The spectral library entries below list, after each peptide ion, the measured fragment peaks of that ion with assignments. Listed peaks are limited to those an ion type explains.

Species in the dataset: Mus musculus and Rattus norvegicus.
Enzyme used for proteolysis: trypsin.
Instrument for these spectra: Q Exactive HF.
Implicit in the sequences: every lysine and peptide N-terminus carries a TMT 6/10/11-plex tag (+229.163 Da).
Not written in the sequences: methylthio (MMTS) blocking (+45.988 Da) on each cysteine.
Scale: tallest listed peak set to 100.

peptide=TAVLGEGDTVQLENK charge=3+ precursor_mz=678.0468
187.070 : 18 [int. GE]
199.070 : 9 [int. DT-H2O]
217.080 : 6 [int. DT]
228.133 : 8 [int. VQ]
230.169 : 100 [tag ion]
244.091 : 5 [int. EN]
256.091 : 15 [int. GDT-H2O]
274.102 : 8 [int. GDT]
303.222 : 9 [a1]
331.216 : 32 [b1]
359.117 : 9 [int. GEGD]
374.258 : 22 [a2]
376.273 : 41 [y1]
384.242 : 5 [b2-H2O]
402.253 : 75 [b2]
421.747 : 11 [y5-H2O(2+)]
473.290 : 9 [y2-NH3]
473.325 : 43 [a3]
490.316 : 56 [y2]
501.320 : 93 [b3]
601.347 : 10 [y3-H2O]
602.335 : 6 [y3-NH3]
614.404 : 62 [b4]
619.357 : 81 [y3]
671.425 : 44 [b5]
732.441 : 60 [y4]
772.470 : 5 [a6]
800.466 : 48 [b6]
842.486 : 8 [y5-H2O]
843.473 : 20 [y5-NH3]
857.487 : 13 [b7]
860.498 : 37 [y5]
959.567 : 5 [y6]
972.514 : 39 [b8]
1055.551 : 29 [b9-H2O]
1073.563 : 27 [b9]
1154.622 : 6 [b10-H2O]
1172.627 : 9 [b10]
1300.683 : 5 [b11]
ID confidence: 99%

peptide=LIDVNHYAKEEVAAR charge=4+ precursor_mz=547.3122
110.071 : 90 [immonium H]
136.075 : 23 [immonium Y]
158.091 : 10 [y1-NH3]
175.118 : 22 [y1]
229.128 : 6 [y2-NH3]
230.169 : 80 [tag ion]
301.127 : 5 [int. HY]
315.257 : 16 [a1]
343.252 : 31 [b1]
404.722 : 4 [y12(4+)]
416.259 : 10 [y4]
452.756 : 5 [b6-NH3(2+)]
456.335 : 14 [b2]
461.268 : 17 [b6(2+)]
468.257 : 13 [y10(3+)]
506.272 : 7 [y11(3+)]
516.303 : 12 [y7(2+)]
539.296 : 6 [y12(3+)]
542.804 : 6 [b7(2+)]
543.054 : 28 [precursor-NH3(4+)]
543.304 : 29 [y8-NH3(2+)]
545.300 : 8 [y5]
551.821 : 61 [y8(2+)]
571.362 : 100 [b3]
633.352 : 67 [y9(2+)]
647.695 : 4 [b13(3+)]
670.429 : 20 [b4]
674.344 : 5 [y6]
687.380 : 6 [int. AKEE]
701.881 : 15 [y10(2+)]
756.477 : 4 [a5]
784.472 : 49 [b5]
904.503 : 4 [b6-NH3]
ID confidence: 99%

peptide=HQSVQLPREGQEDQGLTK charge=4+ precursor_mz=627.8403
110.071 : 18 [immonium H]
216.096 : 3 [int. QS]
230.169 : 67 [tag ion]
244.091 : 4 [int. DQ]
248.146 : 12 [b2(2+)]
254.159 : 7 [int. PR]
282.656 : 15 [b3-H2O(2+)]
291.662 : 8 [b3(2+)]
339.232 : 5 [a1]
341.214 : 4 [int. VQL]
367.226 : 25 [b1]
376.273 : 56 [y1]
405.224 : 21 [b5(2+)]
477.320 : 100 [y2]
495.285 : 6 [b2]
582.314 : 17 [b3]
590.402 : 7 [y3]
640.324 : 5 [b15(3+)]
647.424 : 30 [y4]
681.383 : 24 [b4]
745.402 : 8 [b11(2+)]
745.904 : 12 [b11(2+) M+1]
809.441 : 5 [b5]
809.927 : 12 [b12(2+)]
867.441 : 22 [b13(2+)]
959.977 : 31 [b15(2+)]
ID confidence: 99%

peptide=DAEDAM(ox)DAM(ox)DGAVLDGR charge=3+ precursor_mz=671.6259
158.091 : 13 [y1-NH3]
175.118 : 15 [y1]
215.113 : 8 [y2-NH3]
228.133 : 3 [int. GAV]
230.169 : 29 [tag ion]
232.139 : 64 [y2]
244.091 : 9 [int. DGA]
263.068 : 19 [int. M(ox)D]
334.104 : 9 [int. DAM(ox)]
345.195 : 19 [b1]
347.165 : 10 [y3]
388.237 : 10 [a2]
416.232 : 19 [b2]
443.223 : 7 [y4-NH3]
449.132 : 3 [int. DAM(ox)D]
460.248 : 17 [y4]
517.279 : 9 [a3]
545.273 : 25 [b3]
559.315 : 17 [y5]
630.354 : 9 [y6]
642.294 : 3 [b4-H2O]
660.300 : 100 [b4]
687.374 : 34 [y7]
703.343 : 6 [a5]
713.326 : 4 [b5-H2O]
731.337 : 68 [b5]
802.401 : 32 [y8]
814.375 : 4 [b6-CH4SO]
878.373 : 6 [b6]
885.440 : 16 [y9-CH4SO]
929.401 : 10 [b7-CH4SO]
949.438 : 12 [y9]
993.397 : 15 [b7]
1064.435 : 8 [b8]
1071.502 : 4 [y11-CH4SO]
ID confidence: 99%

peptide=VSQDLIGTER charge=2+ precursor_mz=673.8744
112.086 : 4 [immonium R-NH3]
158.091 : 17 [y1-NH3]
175.118 : 55 [y1]
201.122 : 5 [int. DL-CO]
216.097 : 16 [int. SQ]
229.117 : 3 [int. DL]
230.169 : 100 [tag ion]
244.091 : 12 [int. QD]
287.133 : 5 [y2-NH3]
301.242 : 32 [a1]
329.236 : 31 [b1]
331.122 : 38 [int. SQD]
416.267 : 4 [b2]
445.200 : 5 [y4-NH3]
462.226 : 6 [y4]
544.326 : 6 [b3]
659.352 : 95 [b4]
664.869 : 15 [precursor-H2O(2+)]
665.362 : 14 [precursor-NH3(2+)]
688.395 : 48 [y6]
772.436 : 23 [b5]
885.519 : 11 [b6]
942.541 : 5 [b7]
1018.509 : 34 [y9]
1172.625 : 6 [b9]
ID confidence: 99%

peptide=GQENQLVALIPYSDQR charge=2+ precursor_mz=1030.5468
112.086 : 3 [immonium R-NH3]
136.075 : 6 [immonium Y]
158.091 : 4 [y1-NH3]
171.112 : 3 [int. VA]
175.118 : 27 [y1]
213.158 : 3 [int. LV]
230.169 : 55 [tag ion]
233.127 : 19 [int. PY-CO]
243.107 : 6 [int. NQ]
259.195 : 15 [a1]
261.121 : 12 [int. PY]
284.194 : 4 [int. LVA]
286.148 : 16 [y2-NH3]
287.189 : 23 [b1]
303.176 : 100 [y2]
387.253 : 11 [a2]
415.248 : 18 [b2]
463.178 : 5 [int. PYSD]
516.296 : 19 [a3]
544.290 : 22 [b3]
658.332 : 29 [b4]
748.323 : 13 [y6-NH3]
758.395 : 12 [a5]
765.348 : 58 [y6]
786.391 : 34 [b5]
871.477 : 5 [a6]
878.432 : 6 [y7]
899.471 : 29 [b6]
991.515 : 14 [y8]
998.545 : 27 [b7]
1022.041 : 29 [precursor-NH3(2+)]
1062.551 : 16 [y9]
1069.585 : 22 [b8]
1161.623 : 12 [y10]
1182.662 : 35 [b9]
1274.707 : 10 [y11]
1295.745 : 41 [b10]
1757.914 : 15 [b14]
ID confidence: 99%